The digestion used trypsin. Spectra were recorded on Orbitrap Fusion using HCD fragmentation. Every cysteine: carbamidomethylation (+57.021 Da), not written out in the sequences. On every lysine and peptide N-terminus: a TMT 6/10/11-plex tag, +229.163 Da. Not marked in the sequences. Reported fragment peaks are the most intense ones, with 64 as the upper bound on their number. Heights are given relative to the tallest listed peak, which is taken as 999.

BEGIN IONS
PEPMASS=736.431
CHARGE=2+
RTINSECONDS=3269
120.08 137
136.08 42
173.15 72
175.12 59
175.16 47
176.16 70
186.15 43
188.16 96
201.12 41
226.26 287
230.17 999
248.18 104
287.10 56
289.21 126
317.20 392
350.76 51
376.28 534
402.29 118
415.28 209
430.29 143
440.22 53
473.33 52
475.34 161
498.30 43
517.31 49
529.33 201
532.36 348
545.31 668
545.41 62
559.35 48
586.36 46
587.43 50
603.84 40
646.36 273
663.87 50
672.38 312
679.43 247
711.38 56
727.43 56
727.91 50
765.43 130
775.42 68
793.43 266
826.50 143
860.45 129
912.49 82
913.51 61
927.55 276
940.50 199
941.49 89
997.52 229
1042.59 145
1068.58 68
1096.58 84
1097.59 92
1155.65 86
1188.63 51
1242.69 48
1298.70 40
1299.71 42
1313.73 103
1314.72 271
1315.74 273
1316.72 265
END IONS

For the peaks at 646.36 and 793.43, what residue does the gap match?
The gap comes to 147.07. The residue that fits is phenylalanine (F), residue mass 147.07.

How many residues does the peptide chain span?
It contains 9 residues.

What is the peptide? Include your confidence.
SIDTFFGVK (99%)

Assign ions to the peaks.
{"imm(F)": 120.08, "whole tag": 230.17, "a1": 289.21, "b1": 317.20, "y1": 376.28, "a2": 402.29, "b2": 430.29, "y2": 475.34, "a3": 517.31, "y3": 532.36, "b3": 545.31, "b4": 646.36, "y4": 679.43, "parent-H2O 2+": 727.43, "parent-NH3 2+": 727.91, "a5": 765.43, "b5-H2O": 775.42, "b5": 793.43, "y5": 826.50, "y6": 927.55, "b6": 940.50, "b7": 997.52, "y7": 1042.59, "b8": 1096.58, "y8": 1155.65}